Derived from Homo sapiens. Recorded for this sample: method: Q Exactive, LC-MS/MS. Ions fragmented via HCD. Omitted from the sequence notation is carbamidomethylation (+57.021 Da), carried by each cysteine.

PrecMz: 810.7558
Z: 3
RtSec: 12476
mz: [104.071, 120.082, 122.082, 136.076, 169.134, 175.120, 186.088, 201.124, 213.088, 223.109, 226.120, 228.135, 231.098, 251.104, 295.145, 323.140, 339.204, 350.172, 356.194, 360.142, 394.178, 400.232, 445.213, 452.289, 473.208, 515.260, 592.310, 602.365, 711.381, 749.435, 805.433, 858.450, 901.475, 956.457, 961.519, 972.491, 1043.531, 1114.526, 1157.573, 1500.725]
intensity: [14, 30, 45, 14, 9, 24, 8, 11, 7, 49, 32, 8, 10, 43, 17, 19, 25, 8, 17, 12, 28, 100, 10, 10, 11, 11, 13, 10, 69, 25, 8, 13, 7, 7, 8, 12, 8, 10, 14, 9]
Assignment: SYVTEELPQLINANFPVDPQR (0.99)
Mods: none
Chemical formula: C109H168N28O35
Theoretical neutral mass: 2429.2227 Da
Error: +9.4 ppm
Matched intensity: 68%
Bonds covered: 10 of 20
Source protein: S-formylglutathione hydrolase (ESD, P10768)
Observed mass: 2429.246 Da
Stretches of unproven order: S1-Y2, T4-I11, P16-V17, P19-Q20
What each peak is:
imm. F	120.082
imm. Y	136.076
y1	175.120
NA internal	186.088
VT internal	201.124
DP internal	213.088
a2	223.109
PQ internal	226.120
IN internal	228.135
TE internal	231.098
b2	251.104
LPQ internal	339.204
b3	350.172
y6++	356.194
TEE internal	360.142
y3	400.232
LPQL internal	452.289
y4	515.260
y6	711.381
y7	858.450
y8	972.491
y9	1043.531
y10	1157.573